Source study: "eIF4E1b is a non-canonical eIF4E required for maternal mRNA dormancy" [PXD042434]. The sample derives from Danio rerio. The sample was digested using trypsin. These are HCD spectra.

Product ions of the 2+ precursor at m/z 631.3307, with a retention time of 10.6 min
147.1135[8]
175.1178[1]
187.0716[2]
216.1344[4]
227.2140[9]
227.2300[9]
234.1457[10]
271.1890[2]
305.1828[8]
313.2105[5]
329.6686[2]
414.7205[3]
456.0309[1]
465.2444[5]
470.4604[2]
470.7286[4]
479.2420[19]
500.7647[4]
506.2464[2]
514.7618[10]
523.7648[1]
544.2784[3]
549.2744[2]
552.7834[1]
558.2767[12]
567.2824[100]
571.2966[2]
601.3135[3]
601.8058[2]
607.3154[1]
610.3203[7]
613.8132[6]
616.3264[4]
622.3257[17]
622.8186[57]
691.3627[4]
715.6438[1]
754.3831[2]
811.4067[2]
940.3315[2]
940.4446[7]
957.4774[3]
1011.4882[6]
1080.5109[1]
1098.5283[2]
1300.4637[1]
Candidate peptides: {"RREESLGEASK": "firm"}
Mods: none
Elemental formula: C50H88N18O20
Theoretical neutral mass: 1260.6422 Da
Precursor error: +3.7 ppm
Backbone bonds with an ion: 7 of 10
From protein: Spectrin beta chain (sptbn2, A0AB32TRJ9)
Residues whose order the peaks leave open: L6-G7
Peak annotations:
147.1135[8] "y1"
175.1178[1] "unassigned"
187.0716[2] "int. GE"
216.1344[4] "y2-H2O"
227.2140[9] "unassigned"
227.2300[9] "unassigned"
234.1457[10] "y2"
271.1890[2] "unassigned"
305.1828[8] "y3"
313.2105[5] "b2"
329.6686[2] "b5++"
414.7205[3] "b7++"
456.0309[1] "unassigned"
465.2444[5] "unassigned"
470.4604[2] "unassigned"
470.7286[4] "b8-NH3++"
479.2420[19] "b8++"
500.7647[4] "unassigned"
506.2464[2] "b9-NH3++"
514.7618[10] "b9++"
523.7648[1] "unassigned"
544.2784[3] "y10-H2O++"
549.2744[2] "b10-H2O++"
552.7834[1] "unassigned"
558.2767[12] "b10++"
567.2824[100] "unassigned"
571.2966[2] "b4"
601.3135[3] "unassigned"
601.8058[2] "unassigned"
607.3154[1] "unassigned"
610.3203[7] "unassigned"
613.8132[6] "unassigned"
616.3264[4] "unassigned"
622.3257[17] "p-H2O++"
622.8186[57] "p-NH3++"
691.3627[4] "y7"
715.6438[1] "unassigned"
754.3831[2] "b6-NH3"
811.4067[2] "b7-NH3"
940.3315[2] "unassigned"
940.4446[7] "b8-NH3"
957.4774[3] "b8"
1011.4882[6] "b9-NH3"
1080.5109[1] "unassigned"
1098.5283[2] "b10-NH3"
1300.4637[1] "unassigned"